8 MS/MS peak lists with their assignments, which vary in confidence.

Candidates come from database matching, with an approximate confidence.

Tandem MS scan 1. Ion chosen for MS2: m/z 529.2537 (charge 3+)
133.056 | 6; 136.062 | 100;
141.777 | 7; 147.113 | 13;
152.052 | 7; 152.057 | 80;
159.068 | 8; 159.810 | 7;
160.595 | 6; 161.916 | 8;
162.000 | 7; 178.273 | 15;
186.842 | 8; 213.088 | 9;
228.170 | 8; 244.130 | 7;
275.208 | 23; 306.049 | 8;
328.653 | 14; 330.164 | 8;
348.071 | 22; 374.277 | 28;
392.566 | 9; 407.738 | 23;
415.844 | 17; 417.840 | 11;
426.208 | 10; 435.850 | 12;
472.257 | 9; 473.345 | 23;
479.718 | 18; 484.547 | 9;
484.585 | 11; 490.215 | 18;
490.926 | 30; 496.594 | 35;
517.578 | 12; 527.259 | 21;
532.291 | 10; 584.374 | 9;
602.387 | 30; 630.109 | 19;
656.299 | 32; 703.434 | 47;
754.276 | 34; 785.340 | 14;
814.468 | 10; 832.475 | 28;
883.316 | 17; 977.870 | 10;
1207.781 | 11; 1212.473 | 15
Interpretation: ARDT(+79.97)TEETEVVKK
Confidence in the match: 75%
Could also be: ARDTT(+79.97)EETEVVKK (confidence 20%)
Same sequence; the site is what is uncertain.
Ions assigned (top candidate): 147.113: y1, 228.170: VK internal, 275.208: y2, 328.653: b6-H3PO4 2+, 330.164: TEV internal, 374.277: y3, 407.738: y7-H2O 2+, 426.208: b4-H3PO4, 472.257: y8-H2O 2+, 473.345: y4, 496.594: p-H3PO4 3+, 527.259: b5-H3PO4, 584.374: y5-H2O, 602.387: y5, 703.434: y6, 754.276: b6, 785.340: b7-H3PO4, 814.468: y7-H2O, 832.475: y7, 883.316: b7, 1212.473: b10

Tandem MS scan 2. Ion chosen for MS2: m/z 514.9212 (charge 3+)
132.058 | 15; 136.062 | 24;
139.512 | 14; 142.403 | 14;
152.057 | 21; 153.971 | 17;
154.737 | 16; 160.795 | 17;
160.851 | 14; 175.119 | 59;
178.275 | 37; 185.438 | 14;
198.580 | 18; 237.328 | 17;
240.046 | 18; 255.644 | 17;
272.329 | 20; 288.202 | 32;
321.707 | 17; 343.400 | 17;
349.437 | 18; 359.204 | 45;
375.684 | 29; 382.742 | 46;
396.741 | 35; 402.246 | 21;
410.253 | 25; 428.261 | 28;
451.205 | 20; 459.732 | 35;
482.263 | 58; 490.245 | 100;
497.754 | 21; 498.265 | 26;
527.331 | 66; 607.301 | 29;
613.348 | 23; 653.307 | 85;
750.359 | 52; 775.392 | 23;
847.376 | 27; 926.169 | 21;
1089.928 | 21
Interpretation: RASLVVS(+79.97)PYMSPR
Confidence in the match: 99%
Ions assigned: 175.119: y1, 359.204: y3, 375.684: y6 2+, 396.741: b8-H3PO4 2+, 410.253: b4-H2O, 428.261: b4, 459.732: y8-H3PO4 2+, 482.263: p-H3PO4 3+, 490.245: y4, 527.331: b5, 653.307: y5, 750.359: y6, 775.392: b7-H2O

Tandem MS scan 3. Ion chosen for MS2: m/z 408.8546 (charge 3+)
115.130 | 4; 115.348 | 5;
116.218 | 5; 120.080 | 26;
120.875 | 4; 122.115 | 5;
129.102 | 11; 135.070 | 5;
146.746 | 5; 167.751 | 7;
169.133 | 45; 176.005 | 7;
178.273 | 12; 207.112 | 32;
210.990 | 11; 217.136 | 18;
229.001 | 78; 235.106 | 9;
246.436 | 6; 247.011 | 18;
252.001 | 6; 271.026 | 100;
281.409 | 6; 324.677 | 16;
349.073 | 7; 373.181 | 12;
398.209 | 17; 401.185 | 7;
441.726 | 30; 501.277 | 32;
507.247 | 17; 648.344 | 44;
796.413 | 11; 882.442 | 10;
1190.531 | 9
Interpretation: LMSFFKES(+79.97)R
Confidence in the match: 99%
Ions assigned: 120.080: Imm-F, 217.136: a2, 324.677: y5-H3PO4 2+, 373.181: y3-H3PO4, 398.209: y6-H3PO4 2+, 441.726: y7-H3PO4 2+, 501.277: y4-H3PO4, 507.247: y8-H3PO4 2+, 648.344: y5-H3PO4, 882.442: y7-H3PO4

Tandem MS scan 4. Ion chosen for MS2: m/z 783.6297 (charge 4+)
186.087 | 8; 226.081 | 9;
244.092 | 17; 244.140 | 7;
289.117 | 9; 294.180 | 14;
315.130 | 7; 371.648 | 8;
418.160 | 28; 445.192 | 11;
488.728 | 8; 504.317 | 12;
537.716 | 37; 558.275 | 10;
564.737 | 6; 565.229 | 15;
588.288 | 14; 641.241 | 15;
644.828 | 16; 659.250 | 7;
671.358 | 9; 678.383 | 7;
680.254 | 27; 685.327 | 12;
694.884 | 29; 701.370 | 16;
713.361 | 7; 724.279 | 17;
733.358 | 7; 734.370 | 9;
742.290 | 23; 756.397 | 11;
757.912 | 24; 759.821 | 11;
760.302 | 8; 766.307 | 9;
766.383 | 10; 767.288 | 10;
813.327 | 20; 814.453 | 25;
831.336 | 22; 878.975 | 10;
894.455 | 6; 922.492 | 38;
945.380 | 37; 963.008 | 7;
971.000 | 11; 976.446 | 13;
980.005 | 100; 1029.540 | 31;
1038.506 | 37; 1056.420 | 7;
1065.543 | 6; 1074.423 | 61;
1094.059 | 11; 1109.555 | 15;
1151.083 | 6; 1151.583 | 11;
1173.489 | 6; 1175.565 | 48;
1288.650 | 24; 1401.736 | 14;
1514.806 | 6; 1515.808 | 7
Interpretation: RSS(+79.97)FTTANEVDSEILLLHGSSESSPIFK
Confidence in the match: 80%
Could also be: RS(+79.97)SFTTANEVDSEILLLHGSSESSPIFK (confidence 15%)
Same sequence; the site is what is uncertain.
Ions assigned (top candidate): 186.087: AN internal, 226.081: NE-H2O internal, 244.092: NE internal, 244.140: b2, 294.180: y2, 315.130: ANE internal, 371.648: b6-H2O 2+, 445.192: DSEI internal, 488.728: b9-H3PO4 2+, 504.317: y4, 537.716: b9 2+, 588.288: y11 2+, 641.241: b5-H2O, 644.828: y12 2+, 659.250: b5, 678.383: y6, 701.370: y13 2+, 733.358: b7-H3PO4, 742.290: b6-H2O, 757.912: y14 2+, 760.302: b6, 813.327: b7-H2O, 814.453: y15 2+, 831.336: b7, 878.975: y16 2+, 894.455: y8, 922.492: y17 2+, 945.380: b8, 971.000: y18-H2O 2+, 976.446: b9-H3PO4, 980.005: y18 2+, 1029.540: y19 2+, 1038.506: y10, 1056.420: b9-H2O, 1074.423: b9, 1094.059: y20 2+, 1151.083: y21 2+, 1151.583: y21 2+ isotope, 1173.489: b10, 1175.565: y11, 1288.650: y12, 1401.736: y13, 1514.806: y14, 1515.808: y14 isotope

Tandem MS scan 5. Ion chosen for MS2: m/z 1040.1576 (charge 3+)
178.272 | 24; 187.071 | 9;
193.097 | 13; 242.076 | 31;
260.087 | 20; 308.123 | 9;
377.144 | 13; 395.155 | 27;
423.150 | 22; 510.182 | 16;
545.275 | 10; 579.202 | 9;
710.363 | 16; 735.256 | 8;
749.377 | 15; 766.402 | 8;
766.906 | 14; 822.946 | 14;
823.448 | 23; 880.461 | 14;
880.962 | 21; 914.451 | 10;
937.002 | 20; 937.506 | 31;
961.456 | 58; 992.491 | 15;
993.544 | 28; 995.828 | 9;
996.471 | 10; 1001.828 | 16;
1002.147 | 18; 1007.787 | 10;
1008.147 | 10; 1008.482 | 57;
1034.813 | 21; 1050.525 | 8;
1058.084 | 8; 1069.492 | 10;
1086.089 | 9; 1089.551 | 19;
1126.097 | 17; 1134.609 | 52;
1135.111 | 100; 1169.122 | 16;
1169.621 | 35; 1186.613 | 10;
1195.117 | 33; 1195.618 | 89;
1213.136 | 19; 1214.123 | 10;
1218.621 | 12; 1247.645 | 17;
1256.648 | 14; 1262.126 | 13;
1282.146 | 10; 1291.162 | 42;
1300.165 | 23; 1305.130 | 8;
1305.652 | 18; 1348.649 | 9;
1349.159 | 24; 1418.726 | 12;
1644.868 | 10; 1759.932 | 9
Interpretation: DSGYSSSS(+79.97)PGQLLDILNSKKPDSNVQSSK
Confidence in the match: 90%
Ions assigned: 242.076: b3-H2O, 260.087: b3, 308.123: SGY internal, 395.155: a4, 423.150: b4, 510.182: b5, 545.275: y10 2+, 579.202: b6-H2O, 749.377: y7, 766.402: y14 2+, 766.906: y14 2+ isotope, 822.946: y15 2+, 823.448: y15 2+ isotope, 880.461: y16 2+, 880.962: y16 2+ isotope, 937.002: y17 2+, 937.506: y17 2+ isotope, 961.456: y9, 993.544: y18 2+, 1086.089: y20 2+, 1089.551: y10, 1126.097: y21-NH3 2+, 1134.609: y21 2+, 1135.111: y21 2+ isotope, 1169.122: y22-H3PO4 2+, 1169.621: y22-H3PO4 2+ isotope, 1305.130: y24 2+, 1305.652: y24 2+ isotope, 1348.649: y25 2+, 1349.159: y25 2+ isotope, 1418.726: y13

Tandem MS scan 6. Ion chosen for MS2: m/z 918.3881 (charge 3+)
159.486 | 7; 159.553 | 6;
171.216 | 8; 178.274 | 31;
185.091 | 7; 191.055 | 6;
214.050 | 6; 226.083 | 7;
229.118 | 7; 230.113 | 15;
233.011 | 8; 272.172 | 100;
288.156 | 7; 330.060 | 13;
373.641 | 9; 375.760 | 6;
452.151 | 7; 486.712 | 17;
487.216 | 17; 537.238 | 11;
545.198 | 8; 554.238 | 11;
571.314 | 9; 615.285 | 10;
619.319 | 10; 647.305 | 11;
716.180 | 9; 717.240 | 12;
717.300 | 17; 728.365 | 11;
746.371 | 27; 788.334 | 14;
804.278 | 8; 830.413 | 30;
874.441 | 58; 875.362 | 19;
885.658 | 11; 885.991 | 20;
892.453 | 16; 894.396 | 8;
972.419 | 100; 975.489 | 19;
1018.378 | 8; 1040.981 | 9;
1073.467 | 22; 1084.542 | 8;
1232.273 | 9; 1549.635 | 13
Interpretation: no confident match

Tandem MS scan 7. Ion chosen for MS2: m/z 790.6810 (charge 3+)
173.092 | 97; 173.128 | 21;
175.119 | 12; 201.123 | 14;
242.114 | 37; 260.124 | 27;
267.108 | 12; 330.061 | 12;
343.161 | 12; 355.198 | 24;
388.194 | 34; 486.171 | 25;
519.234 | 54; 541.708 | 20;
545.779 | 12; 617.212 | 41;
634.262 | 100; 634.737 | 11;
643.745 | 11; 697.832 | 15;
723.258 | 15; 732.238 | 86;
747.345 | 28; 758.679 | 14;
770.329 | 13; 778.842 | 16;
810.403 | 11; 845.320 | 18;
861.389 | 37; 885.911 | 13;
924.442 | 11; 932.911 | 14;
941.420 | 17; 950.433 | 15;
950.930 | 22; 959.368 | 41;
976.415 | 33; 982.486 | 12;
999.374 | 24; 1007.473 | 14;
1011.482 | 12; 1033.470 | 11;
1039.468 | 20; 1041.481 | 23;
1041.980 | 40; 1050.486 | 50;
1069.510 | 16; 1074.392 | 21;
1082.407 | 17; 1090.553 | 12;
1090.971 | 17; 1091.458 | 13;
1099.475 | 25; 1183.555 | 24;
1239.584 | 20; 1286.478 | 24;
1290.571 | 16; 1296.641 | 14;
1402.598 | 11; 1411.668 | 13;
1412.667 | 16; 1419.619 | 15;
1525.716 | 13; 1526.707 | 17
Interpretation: TASIETLHESNLDNLDMGSS(+79.97)R
Confidence in the match: 65%
Could also be: TASIETLHESNLDNLDMGS(+79.97)SR (confidence 30%)
Same sequence; the site is what is uncertain.
Ions assigned (top candidate): 173.092: b2, 173.128: SI-CO internal, 175.119: y1, 201.123: SI internal, 242.114: b3-H2O, 260.124: b3, 267.108: HE internal, 343.161: NLD internal, 355.198: b4-H2O, 388.194: y4-H3PO4, 486.171: y4, 519.234: y5-H3PO4, 617.212: y5, 634.262: y6-H3PO4, 697.832: b13-NH3 2+, 732.238: y6, 747.345: y7-H3PO4, 778.842: y14-H3PO4 2+, 845.320: y7, 861.389: y8-H3PO4, 885.911: y16-H3PO4 2+, 950.433: y17-H3PO4 2+, 950.930: y17-H3PO4 2+ isotope, 959.368: y8, 976.415: y9-H3PO4, 982.486: b9, 1050.486: y19-H3PO4 2+, 1069.510: b10, 1074.392: y9, 1090.971: y19-NH3 2+, 1091.458: y19-NH3 2+ isotope, 1099.475: y19 2+, 1183.555: b11, 1290.571: y12-H3PO4, 1296.641: b12, 1411.668: b13, 1412.667: b13 isotope, 1419.619: y13-H3PO4, 1525.716: b14, 1526.707: b14 isotope

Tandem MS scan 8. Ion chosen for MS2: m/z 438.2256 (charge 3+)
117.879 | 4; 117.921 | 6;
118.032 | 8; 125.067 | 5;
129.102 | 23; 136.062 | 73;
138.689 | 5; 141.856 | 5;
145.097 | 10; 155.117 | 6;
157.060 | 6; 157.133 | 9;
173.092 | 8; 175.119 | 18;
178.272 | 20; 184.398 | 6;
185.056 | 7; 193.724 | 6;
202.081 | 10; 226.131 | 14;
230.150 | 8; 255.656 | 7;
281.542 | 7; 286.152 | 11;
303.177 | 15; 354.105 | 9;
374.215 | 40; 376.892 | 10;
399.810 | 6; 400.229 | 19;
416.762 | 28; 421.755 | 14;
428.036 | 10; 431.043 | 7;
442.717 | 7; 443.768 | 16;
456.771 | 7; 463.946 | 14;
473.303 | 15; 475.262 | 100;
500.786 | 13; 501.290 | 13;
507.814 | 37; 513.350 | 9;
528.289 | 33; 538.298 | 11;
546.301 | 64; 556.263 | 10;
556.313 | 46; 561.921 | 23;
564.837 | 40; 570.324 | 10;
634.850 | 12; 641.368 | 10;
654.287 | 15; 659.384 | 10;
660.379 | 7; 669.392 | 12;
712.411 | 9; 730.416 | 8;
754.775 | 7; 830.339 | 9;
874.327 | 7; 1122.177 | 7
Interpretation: TKSS(+79.97)VALATAQR
Confidence in the match: 50%
Could also be: TKS(+79.97)SVALATAQR (confidence 40%); T(+79.97)KSSVALATAQR (confidence 5%)
Same sequence; the site is what is uncertain.
Ions assigned (top candidate): 175.119: y1, 230.150: b2, 286.152: y2-NH3, 303.177: y2, 354.105: SS(+79.97)V internal, 374.215: y3, 475.262: y4, 528.289: y5-H2O, 546.301: y5, 556.313: b6-H3PO4, 641.368: y6-H2O, 654.287: b6, 659.384: y6, 660.379: y6 isotope, 669.392: b7-H3PO4, 712.411: y7-H2O, 730.416: y7

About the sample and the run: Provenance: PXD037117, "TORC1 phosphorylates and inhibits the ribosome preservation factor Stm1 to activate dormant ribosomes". The study covers Saccharomyces cerevisiae and Homo sapiens. Recorded on Orbitrap Fusion Lumos.